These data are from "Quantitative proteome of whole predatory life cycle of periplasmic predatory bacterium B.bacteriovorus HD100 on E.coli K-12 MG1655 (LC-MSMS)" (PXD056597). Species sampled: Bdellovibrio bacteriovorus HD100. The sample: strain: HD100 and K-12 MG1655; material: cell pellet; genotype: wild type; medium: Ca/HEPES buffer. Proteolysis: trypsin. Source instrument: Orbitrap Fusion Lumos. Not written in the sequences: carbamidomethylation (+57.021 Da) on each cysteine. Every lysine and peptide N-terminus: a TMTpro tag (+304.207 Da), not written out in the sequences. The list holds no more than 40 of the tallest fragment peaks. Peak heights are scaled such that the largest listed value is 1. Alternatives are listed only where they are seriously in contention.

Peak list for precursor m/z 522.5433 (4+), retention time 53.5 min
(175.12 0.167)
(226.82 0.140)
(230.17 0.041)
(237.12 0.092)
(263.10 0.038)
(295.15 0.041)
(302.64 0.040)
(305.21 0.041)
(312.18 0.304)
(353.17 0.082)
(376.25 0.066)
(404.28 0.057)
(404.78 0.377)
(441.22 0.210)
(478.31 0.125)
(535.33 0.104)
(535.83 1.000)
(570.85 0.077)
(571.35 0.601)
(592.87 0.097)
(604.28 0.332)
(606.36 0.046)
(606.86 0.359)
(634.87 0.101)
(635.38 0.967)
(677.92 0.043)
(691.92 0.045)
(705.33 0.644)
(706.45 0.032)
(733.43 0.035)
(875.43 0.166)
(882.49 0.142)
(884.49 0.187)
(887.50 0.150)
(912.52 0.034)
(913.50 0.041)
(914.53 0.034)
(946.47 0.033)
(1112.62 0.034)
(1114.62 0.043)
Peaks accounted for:
* 175.12 = y1 +R
* 312.18 = y2 +H
* 441.22 = y3 +E
* 604.28 = y4 +Y
* 302.64 = y4 2+
* 705.33 = y5 +T
* 353.17 = y5 2+
* 875.43 = y7 +GI
* 946.47 = y8 +A
* 376.25 = b1 +A
* 404.78 = b2 2+ +K
* 478.31 = b3 2+ +F
* 535.83 = b4 2+ +D
* 571.35 = b5 2+ +A
* 606.86 = b6 2+ +A
* 635.38 = b7 2+ +G
* 691.92 = b8 2+ +I
* 295.15 = y2-NH3
* 733.43 = b9-H2O 2+
* 263.10 = int(FD)
* 305.21 = intact tag
Best match: AKFDAAGITYEHR, very high, 99%
PTMs: only the fixed ones | Chemical formula: C82[13C]14H149N21[15N]4O26 | Theoretical neutral mass: 2086.1457 Da | Precursor mass error: -0.8 ppm | Backbone bonds with an ion: 12 of 12 | Neutral mass: 2086.144 Da | Order taken from the database: none